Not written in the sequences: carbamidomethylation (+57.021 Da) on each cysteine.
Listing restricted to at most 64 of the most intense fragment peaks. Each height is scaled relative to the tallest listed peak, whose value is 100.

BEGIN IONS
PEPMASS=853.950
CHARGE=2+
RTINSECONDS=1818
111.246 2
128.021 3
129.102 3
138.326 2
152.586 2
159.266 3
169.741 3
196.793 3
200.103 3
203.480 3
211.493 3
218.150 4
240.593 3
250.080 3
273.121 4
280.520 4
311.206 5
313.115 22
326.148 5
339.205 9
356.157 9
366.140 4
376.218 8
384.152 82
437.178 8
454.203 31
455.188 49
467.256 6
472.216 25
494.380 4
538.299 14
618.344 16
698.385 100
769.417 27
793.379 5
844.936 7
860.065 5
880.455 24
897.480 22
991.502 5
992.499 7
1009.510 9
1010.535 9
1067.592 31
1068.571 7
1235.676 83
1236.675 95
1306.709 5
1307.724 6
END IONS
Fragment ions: y2 +AK at 218.15; y4 +SA at 376.22; y7 +PPQ at 698.39; y8 +A at 769.42; y9 +Q at 897.48; y11 +GI at 1067.59; y13 +PA at 1235.68; y13²⁺ at 618.34; y14 +A at 1306.71; b3 +QGS at 273.12; b6 +GAA at 472.22; b12 at 1009.51; y1-H2O at 129.10; y9-NH3 at 880.46; b4-NH3 at 313.12; b5-NH3 at 384.15; b6-H2O at 454.20; b6-NH3 at 455.19; b10-NH3 at 793.38; b12-H2O at 991.50; parent-H2O²⁺ at 844.94; internal-QA at 200.10; internal-PAGI at 339.21; internal-PAGIQA at 538.30; y13 iso1 at 1236.68; y14 iso1 at 1307.72
Proposed peptide: QGSGAAPAGIQAPPQSAAK (99%)
Bond coverage: 9 of 18 | Organism: Homo sapiens

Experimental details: Sample from Homo sapiens. Fragmented by HCD.